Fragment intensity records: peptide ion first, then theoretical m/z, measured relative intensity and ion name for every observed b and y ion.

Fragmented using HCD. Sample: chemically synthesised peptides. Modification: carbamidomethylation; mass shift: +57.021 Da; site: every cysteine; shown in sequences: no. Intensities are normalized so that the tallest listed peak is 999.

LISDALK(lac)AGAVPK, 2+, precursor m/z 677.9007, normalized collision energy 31
1) [147.113,50] y1
2) [227.175,999] b2
3) [244.166,33] y2
4) [314.207,6] b3
5) [343.234,6] y3
6) [407.239,3] b7++
7) [428.269,4] y8++
8) [429.234,6] b4
9) [463.787,1] y9++
10) [471.293,8] y5
11) [500.271,7] b5
12) [556.322,1] b11++
13) [742.446,12] y7
14) [813.472,1] b7
15) [855.530,12] y8
16) [884.509,1] b8
17) [926.567,5] y9
18) [1041.594,3] y10
19) [1111.636,3] b11

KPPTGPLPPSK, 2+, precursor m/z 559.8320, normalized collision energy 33
1) [147.113,95] y1
2) [226.155,155] b2
3) [234.145,35] y2
4) [271.171,13] y5++
5) [289.668,13] b6++
6) [319.697,13] y6++
7) [331.198,144] y3
8) [394.737,27] b8++
9) [428.250,509] y4
10) [443.263,13] b9++
11) [447.258,122] y9++
12) [481.277,13] b5
13) [486.779,84] b10++
14) [495.785,999] y10++
15) [638.387,24] y6
16) [691.414,249] b7
17) [695.409,64] y7
18) [788.466,49] b8
19) [796.456,78] y8
20) [885.519,40] b9
21) [893.509,647] y9
22) [972.551,52] b10
23) [990.562,270] y10

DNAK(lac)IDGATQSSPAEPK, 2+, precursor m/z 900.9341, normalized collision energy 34
1) [147.113,118] y1
2) [230.077,539] b2
3) [244.166,875] y2
4) [301.114,481] b3
5) [373.208,119] y3
6) [444.245,17] y4
7) [501.230,474] b4
8) [541.298,778] y5
9) [614.314,77] b5
10) [628.330,223] y6
11) [715.362,218] y7
12) [843.421,110] y8
13) [944.468,293] y9
14) [1015.505,106] y10
15) [1072.527,474] y11
16) [1187.554,999] y12
17) [1300.638,611] y13
18) [1500.754,77] y14

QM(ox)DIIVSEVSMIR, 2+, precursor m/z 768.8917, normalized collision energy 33
1) [175.119,212] y1
2) [276.101,89] b2
3) [288.203,32] y2
4) [391.128,76] b3
5) [419.243,22] y3
6) [504.212,72] b4
7) [506.276,111] y4
8) [605.344,194] y5
9) [617.296,24] b5
10) [716.365,20] b6
11) [734.387,142] y6
12) [803.397,24] b7
13) [821.419,784] y7
14) [920.487,999] y8
15) [1033.571,850] y9
16) [1146.655,150] y10
17) [1261.682,397] y11
18) [1408.717,12] y12

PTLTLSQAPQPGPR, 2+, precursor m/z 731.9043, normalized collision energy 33
1) [175.119,74] y1
2) [199.108,273] b2
3) [272.172,12] y2
4) [312.192,117] b3
5) [413.239,180] b4
6) [426.246,254] y4
7) [526.324,48] b5
8) [554.305,24] y5
9) [613.356,22] b6
10) [651.357,598] y6
11) [722.394,377] y7
12) [812.451,34] b8
13) [850.453,277] y8
14) [937.485,999] y9
15) [1050.569,454] y10
16) [1151.617,594] y11
17) [1264.701,271] y12
18) [1365.749,116] y13

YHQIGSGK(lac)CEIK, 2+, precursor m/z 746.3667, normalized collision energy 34
1) [147.113,85] y1
2) [260.197,80] y2
3) [301.130,999] b2
4) [389.239,22] y3
5) [429.188,475] b3
6) [472.235,4] b8++
7) [542.272,58] b4
8) [599.294,21] b5
9) [686.326,12] b6
10) [743.347,12] b7
11) [806.408,31] y6
12) [943.463,33] b8
13) [950.461,78] y8

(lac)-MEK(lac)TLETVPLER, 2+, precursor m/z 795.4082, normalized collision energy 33
1) [175.119,122] y1
2) [304.162,31] y2
3) [417.246,18] y3
4) [514.298,999] y4
5) [613.367,158] y5
6) [629.356,4] y10++
7) [693.877,2] y11++
8) [714.414,308] y6
9) [843.457,392] y7
10) [956.541,343] y8
11) [1057.589,562] y9
12) [1257.705,70] y10
13) [1386.747,111] y11

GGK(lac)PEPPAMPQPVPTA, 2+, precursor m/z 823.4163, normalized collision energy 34
1) [115.050,15] b2
2) [191.103,197] y2
3) [288.155,999] y3
4) [315.166,405] b3
5) [387.224,15] y4
6) [412.219,54] b4
7) [484.277,91] y5
8) [541.262,85] b5
9) [638.314,29] b6
10) [709.388,103] y7
11) [735.367,10] b7
12) [806.404,101] b8
13) [840.428,38] y8
14) [911.466,7] y9
15) [937.445,282] b9
16) [1008.518,14] y10
17) [1034.498,16] b10
18) [1105.571,241] y11
19) [1162.556,89] b11
20) [1331.666,33] y13
21) [1358.677,74] b13

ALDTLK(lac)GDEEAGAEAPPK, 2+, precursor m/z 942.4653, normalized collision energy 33
1) [147.113,189] y1
2) [185.128,216] b2
3) [244.166,229] y2
4) [300.155,76] b3
5) [341.218,999] y3
6) [401.203,326] b4
7) [412.255,242] y4
8) [514.287,131] b5
9) [669.357,126] y7
10) [740.394,114] y8
11) [869.436,92] y9
12) [998.479,75] y10
13) [1113.506,63] y11
14) [1170.527,738] y12
15) [1370.643,281] y13

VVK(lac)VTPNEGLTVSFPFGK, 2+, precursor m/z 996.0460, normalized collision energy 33
1) [147.113,125] y1
2) [199.144,108] b2
3) [204.134,157] y2
4) [399.260,999] b3
5) [448.255,614] y4
6) [498.329,94] b4
7) [595.324,122] y5
8) [682.356,226] y6
9) [781.424,134] y7
10) [996.536,293] b9
11) [1052.578,77] y10
12) [1392.716,492] y13
13) [1493.763,254] y14
14) [1592.832,107] y15

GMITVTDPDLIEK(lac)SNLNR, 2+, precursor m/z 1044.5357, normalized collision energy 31
1) [175.119,109] y1
2) [189.069,129] b2
3) [289.162,86] y2
4) [302.153,248] b3
5) [402.246,27] y3
6) [403.201,306] b4
7) [502.269,123] b5
8) [516.289,87] y4
9) [603.317,214] b6
10) [603.321,214] y5
11) [685.867,106] y11++
12) [718.344,51] b7
13) [793.905,5] y13++
14) [803.437,134] y6
15) [815.397,2] b8
16) [843.916,17] b15++
17) [932.480,247] y7
18) [950.505,16] y16++
19) [1045.564,489] y8
20) [1156.592,5] b11
21) [1158.648,89] y9
22) [1273.675,40] y10
23) [1285.634,8] b12
24) [1370.727,999] y11
25) [1485.750,233] b13
26) [1485.754,233] y12
27) [1572.783,11] b14
28) [1586.802,450] y13
29) [1685.870,77] y14
30) [1786.918,38] y15
31) [1900.002,1] y16
32) [1913.953,3] b17

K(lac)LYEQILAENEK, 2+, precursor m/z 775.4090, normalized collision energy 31
1) [147.113,180] y1
2) [276.155,49] y2
3) [390.198,467] y3
4) [477.271,773] b3
5) [519.241,182] y4
6) [590.278,533] y5
7) [703.362,714] y6
8) [734.372,155] b5
9) [816.446,302] y7
10) [944.505,251] y8
11) [1073.547,425] y9
12) [1236.611,999] y10
13) [1349.695,346] y11

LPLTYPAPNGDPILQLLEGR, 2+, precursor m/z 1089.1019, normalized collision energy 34
1) [175.119,243] y1
2) [211.144,459] b2
3) [232.140,108] y2
4) [324.228,102] b3
5) [425.276,205] b4
6) [474.267,92] y4
7) [588.339,95] b5
8) [828.494,70] y7
9) [1038.631,999] y9
10) [1210.679,278] y11
11) [1590.853,383] b15

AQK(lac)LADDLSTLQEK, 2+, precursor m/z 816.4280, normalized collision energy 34
1) [147.113,63] y1
2) [200.103,257] b2
3) [276.155,89] y2
4) [400.219,999] b3
5) [404.214,185] y3
6) [513.303,61] b4
7) [517.298,214] y4
8) [584.340,20] b5
9) [618.346,168] y5
10) [705.378,263] y6
11) [743.375,16] b13++
12) [818.462,176] y7
13) [933.489,212] y8
14) [1048.516,341] y9
15) [1119.553,817] y10
16) [1232.637,514] y11
17) [1432.753,227] y12